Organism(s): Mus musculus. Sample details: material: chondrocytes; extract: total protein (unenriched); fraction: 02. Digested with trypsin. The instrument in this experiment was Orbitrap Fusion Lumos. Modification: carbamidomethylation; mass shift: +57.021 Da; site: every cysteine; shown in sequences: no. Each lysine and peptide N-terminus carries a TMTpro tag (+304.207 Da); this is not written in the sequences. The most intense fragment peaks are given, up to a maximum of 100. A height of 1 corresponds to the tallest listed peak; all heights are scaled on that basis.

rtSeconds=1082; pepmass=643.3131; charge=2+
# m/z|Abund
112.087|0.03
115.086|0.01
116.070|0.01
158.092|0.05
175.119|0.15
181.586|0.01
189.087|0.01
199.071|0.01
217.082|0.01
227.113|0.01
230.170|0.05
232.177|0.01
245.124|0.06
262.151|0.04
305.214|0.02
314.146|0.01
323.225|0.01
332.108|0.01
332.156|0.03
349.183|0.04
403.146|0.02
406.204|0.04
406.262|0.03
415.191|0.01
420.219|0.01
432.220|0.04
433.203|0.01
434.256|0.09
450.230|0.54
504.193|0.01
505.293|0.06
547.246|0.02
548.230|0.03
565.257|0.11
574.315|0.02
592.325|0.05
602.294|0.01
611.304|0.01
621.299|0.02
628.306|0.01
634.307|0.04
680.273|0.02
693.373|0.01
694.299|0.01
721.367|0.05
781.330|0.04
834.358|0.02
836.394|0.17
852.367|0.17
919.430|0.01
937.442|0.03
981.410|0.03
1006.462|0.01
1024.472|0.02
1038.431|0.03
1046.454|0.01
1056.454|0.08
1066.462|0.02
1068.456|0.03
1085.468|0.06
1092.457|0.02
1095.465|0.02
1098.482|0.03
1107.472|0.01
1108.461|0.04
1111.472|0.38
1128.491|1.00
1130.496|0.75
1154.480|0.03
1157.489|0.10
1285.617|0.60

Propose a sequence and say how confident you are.
1) EASEDTSSR | high

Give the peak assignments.
1285.617: prec | 450.230: y4 | 836.394: b5 | 852.367: y8 | 175.119: y1 | 565.257: y5 | 434.256: b1 | 245.124: y2-NH3 | 505.293: b2 | 721.367: b4 | 158.092: y1-NH3 | 592.325: b3 | 432.220: y4-H2O | 634.307: prec-H2O^2 | 349.183: y3 | 262.151: y2 | 781.330: y7 | 332.156: y3-NH3 | 937.442: b6 | 548.230: y5-NH3 | 112.087: Imm-R-NH3 | 406.262: a1 | 574.315: b3-H2O | 834.358: y8-H2O | 305.214: tag ion | 1024.472: b7 | 547.246: y5-H2O | 403.146: int. ASED | 433.203: y4-NH3 | 694.299: y6 | 693.373: a4 | 332.108: int. SED | 1006.462: b7-H2O | 919.430: b6-H2O

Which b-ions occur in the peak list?
b1, b2, b3, b4, b5, b6 and b7.

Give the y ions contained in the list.
y1, y2, y3, y4, y5, y6, y7 and y8.